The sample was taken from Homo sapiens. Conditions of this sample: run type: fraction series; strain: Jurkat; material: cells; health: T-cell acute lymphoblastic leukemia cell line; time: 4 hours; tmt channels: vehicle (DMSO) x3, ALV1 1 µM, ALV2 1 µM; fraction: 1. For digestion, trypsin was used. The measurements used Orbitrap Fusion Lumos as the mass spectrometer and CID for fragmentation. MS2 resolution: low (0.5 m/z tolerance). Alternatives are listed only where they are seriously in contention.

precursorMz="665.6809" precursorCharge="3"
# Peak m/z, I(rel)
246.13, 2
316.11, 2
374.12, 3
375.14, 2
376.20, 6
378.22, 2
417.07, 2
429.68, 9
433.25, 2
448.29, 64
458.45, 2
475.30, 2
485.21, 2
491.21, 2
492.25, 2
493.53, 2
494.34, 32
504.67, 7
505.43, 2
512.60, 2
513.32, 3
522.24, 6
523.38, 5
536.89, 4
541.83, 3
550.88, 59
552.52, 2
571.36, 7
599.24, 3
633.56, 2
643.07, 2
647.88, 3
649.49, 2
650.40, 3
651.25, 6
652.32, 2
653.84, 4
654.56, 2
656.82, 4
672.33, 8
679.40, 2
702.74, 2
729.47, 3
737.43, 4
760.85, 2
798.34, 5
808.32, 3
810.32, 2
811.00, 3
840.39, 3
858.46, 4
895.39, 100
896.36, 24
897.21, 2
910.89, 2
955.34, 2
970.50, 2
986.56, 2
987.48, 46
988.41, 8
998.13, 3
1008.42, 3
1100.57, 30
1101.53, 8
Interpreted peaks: {"522.24": "y4", "651.25": "y5 +E", "798.34": "y6 +F", "895.39": "y7 +P", "448.29": "y7 2+", "1008.42": "y8 +I", "504.67": "y8 2+", "571.36": "b3 +[+229.1629]-EVL", "672.33": "b4 +T", "729.47": "b5 +G", "858.46": "b6 +E", "429.68": "b6 2+", "987.48": "b7 +E", "494.34": "b7 2+", "1100.57": "b8 +I", "550.88": "b8 2+", "737.43": "b11 2+ +PFE", "811.00": "b12 2+ +F", "840.39": "b6-H2O", "541.83": "b8-H2O 2+", "652.32": "y5 isotope", "896.36": "y7 isotope", "988.41": "b7 isotope", "1101.53": "b8 isotope"}
Shortlist:
1) [+229.1629]-EVLTGEEIPFEFEAR | near certain, 99%
Modified residues: a TMT 6/10/11-plex tag on the N-terminus
Precursor mass error: +0.5 ppm
Bonds covered: 10 of 14
Source protein: Intermembrane lipid transfer protein VPS13D (VPS13D, Q5THJ4)
Measured neutral mass: 1994.021 Da
Residues the ladder does not order: E1-L3, E13-R15